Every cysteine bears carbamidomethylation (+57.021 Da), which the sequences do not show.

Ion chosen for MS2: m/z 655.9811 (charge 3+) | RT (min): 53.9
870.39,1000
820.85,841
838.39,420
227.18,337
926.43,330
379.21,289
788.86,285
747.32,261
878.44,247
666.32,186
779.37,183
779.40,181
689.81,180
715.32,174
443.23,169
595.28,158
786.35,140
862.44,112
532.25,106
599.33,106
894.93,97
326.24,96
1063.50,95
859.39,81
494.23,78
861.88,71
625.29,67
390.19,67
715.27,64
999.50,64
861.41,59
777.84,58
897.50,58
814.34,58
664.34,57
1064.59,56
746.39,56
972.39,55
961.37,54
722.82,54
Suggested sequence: ILVFDEADHM[+15.9949]LATDGFR
ID confidence: confident, 99%
Alternatives: n/a
PTMs: oxidation on M10; Elemental formula: C87H132N22O28S; Theoretical neutral mass: 1964.9302 Da; Mass error: -4.4 ppm; Explained intensity: 76%; Bond coverage: 12 of 16; Precursor neutral mass: 1964.921 Da
Fragment annotation: [(379.21, "y3"), (494.23, "y4"), (595.28, "y5"), (666.32, "y6"), (779.40, "y7"), (926.43, "y8"), (1063.50, "y9"), (532.25, "y9^2+"), (625.29, "y11^2+"), (689.81, "y12^2+"), (747.32, "y13^2+"), (820.85, "y14^2+"), (870.39, "y15^2+"), (227.18, "b2"), (326.24, "b3"), (862.44, "y8-CH4SO"), (999.50, "y9-CH4SO"), (715.32, "y13-CH4SO^2+"), (788.86, "y14-CH4SO^2+"), (838.39, "y15-CH4SO^2+"), (861.88, "y15-NH3^2+")]

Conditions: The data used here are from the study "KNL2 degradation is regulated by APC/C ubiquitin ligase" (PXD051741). The sample material stems from Arabidopsis thaliana. The sample: extract: IgG bead affinity purification, in-gel tryptic digest. Digested with trypsin. The data come from maXis.